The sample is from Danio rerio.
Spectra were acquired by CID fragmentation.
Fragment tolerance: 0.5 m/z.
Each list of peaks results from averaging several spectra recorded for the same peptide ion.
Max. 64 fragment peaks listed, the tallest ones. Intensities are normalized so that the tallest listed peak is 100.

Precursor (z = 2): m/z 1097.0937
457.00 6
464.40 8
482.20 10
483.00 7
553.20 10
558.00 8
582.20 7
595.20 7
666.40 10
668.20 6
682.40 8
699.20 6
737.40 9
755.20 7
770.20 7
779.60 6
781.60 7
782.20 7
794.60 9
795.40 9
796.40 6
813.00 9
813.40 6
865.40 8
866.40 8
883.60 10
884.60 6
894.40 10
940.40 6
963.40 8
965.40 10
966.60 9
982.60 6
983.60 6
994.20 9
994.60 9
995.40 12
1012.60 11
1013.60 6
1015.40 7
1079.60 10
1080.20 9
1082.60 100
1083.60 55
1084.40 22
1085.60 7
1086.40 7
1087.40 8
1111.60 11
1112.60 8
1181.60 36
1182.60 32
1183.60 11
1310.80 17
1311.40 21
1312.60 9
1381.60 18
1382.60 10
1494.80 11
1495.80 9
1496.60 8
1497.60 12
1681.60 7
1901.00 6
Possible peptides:
1. EALAQSVLAEVPSQLVTYFK 0.90
Modified residues: none
Monoisotopic mass: 2192.1729 Da
Matched intensity: 56%
Backbone bonds with an ion: 7 of 19
Residues the ladder does not order: E1-L3, A4-V7, P12-V16, T17-K20
Labelled peaks:
457.00 6 n/a
464.40 8 n/a
482.20 10 n/a
483.00 7 n/a
553.20 10 n/a
558.00 8 y4
582.20 7 b6-H2O
595.20 7 n/a
666.40 10 n/a
668.20 6 n/a
682.40 8 b7-NH3
699.20 6 b7
737.40 9 n/a
755.20 7 n/a
770.20 7 n/a
779.60 6 n/a
781.60 7 n/a
782.20 7 n/a
794.60 9 b8-H2O
795.40 9 b8-NH3
796.40 6 b8-NH3 M+1
813.00 9 n/a
813.40 6 n/a
865.40 8 b9-H2O
866.40 8 n/a
883.60 10 b9
884.60 6 b9 M+1
894.40 10 n/a
940.40 6 y17²⁺
963.40 8 n/a
965.40 10 n/a
966.60 9 n/a
982.60 6 n/a
983.60 6 n/a
994.20 9 n/a
994.60 9 b10-H2O
995.40 12 b10-NH3
1012.60 11 b10
1013.60 6 b10 M+1
1015.40 7 n/a
1079.60 10 n/a
1080.20 9 n/a
1082.60 100 y9
1083.60 55 y9 M+1
1084.40 22 n/a
1085.60 7 n/a
1086.40 7 n/a
1087.40 8 n/a
1111.60 11 b11
1112.60 8 b11 M+1
1181.60 36 y10
1182.60 32 y10 M+1
1183.60 11 n/a
1310.80 17 y11
1311.40 21 n/a
1312.60 9 n/a
1381.60 18 y12
1382.60 10 y12 M+1
1494.80 11 y13
1495.80 9 y13 M+1
1496.60 8 n/a
1497.60 12 n/a
1681.60 7 n/a
1901.00 6 n/a